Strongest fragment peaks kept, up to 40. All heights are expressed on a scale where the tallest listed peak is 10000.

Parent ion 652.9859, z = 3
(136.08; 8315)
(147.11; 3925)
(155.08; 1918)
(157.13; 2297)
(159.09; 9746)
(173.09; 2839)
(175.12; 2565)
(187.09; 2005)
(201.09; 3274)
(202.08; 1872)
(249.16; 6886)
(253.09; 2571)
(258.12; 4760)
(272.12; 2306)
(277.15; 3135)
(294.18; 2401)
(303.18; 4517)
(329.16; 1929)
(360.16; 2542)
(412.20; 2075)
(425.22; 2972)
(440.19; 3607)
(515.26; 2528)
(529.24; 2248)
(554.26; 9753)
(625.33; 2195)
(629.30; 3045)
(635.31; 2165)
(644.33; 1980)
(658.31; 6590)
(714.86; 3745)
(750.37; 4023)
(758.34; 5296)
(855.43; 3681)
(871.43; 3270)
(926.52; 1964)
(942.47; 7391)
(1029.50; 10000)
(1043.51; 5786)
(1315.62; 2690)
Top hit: no reliable match

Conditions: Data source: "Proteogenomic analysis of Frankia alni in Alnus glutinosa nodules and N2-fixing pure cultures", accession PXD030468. Sample conditions: organism: Frankia alni; strain: ACN14a. Digestion was done with trypsin. The experiment used Q Exactive HF as its mass spectrometer.